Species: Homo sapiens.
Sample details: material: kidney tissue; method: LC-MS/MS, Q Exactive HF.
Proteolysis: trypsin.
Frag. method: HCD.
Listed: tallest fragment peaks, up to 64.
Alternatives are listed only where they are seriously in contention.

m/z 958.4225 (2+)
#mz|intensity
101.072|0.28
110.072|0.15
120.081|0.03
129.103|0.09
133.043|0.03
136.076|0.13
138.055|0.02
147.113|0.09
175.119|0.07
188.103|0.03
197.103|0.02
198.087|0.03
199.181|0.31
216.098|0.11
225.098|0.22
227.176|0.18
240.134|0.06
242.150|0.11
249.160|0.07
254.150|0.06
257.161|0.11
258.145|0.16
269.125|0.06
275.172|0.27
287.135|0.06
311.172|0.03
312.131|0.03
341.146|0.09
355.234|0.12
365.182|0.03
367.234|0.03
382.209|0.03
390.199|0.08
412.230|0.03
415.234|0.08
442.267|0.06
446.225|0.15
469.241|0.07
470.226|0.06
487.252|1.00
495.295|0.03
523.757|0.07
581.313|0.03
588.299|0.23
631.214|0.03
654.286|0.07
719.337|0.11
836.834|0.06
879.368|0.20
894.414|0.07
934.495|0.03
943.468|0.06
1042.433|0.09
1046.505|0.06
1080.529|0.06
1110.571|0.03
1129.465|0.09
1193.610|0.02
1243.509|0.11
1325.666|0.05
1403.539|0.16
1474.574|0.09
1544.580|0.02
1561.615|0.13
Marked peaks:
  147.113 y1 +K
  275.172 y2 +Q
  390.199 y3 +D
  487.252 y4 +P
  588.299 y5 +T
  719.337 y6 +M
  879.368 y7 +C[Carbamidomethyl]
  1042.433 y8 +Y
  1129.465 y9 +S
  1243.509 y10 +N
  1403.539 y11 +C[Carbamidomethyl]
  1474.574 y12 +A
  1561.615 y13 +S
  227.176 b2 +LL
  355.234 b3 +Q
  442.267 b4 +S
  129.103 y1-H2O
  257.161 y2-H2O
  258.145 y2-NH3
  469.241 y4-H2O
  470.226 y4-NH3
  1544.580 y13-NH3
  495.295 b5-H2O
  199.181 a2
  188.103 QS-CO internal
  198.087 QS-H2O internal
  216.098 QS internal
  242.150 LQ internal
  269.125 QSA-H2O internal
  287.135 QSA internal
  341.146 PDQ internal
  101.072 Q immonium
  133.043 C(cam) immonium
  136.076 Y immonium
Candidates, best first: {"LLQSAC[Carbamidomethyl]NSYC[Carbamidomethyl]MTPDQK": "secure, 99%"}
Mods: carbamidomethylation on C6 and carbamidomethylation on C10
Formula: C78H126N22O28S3
Protein match: Ral guanine nucleotide dissociation stimulator-like 1 (RGL1, Q9NZL6)
Observed mass: 1914.830 Da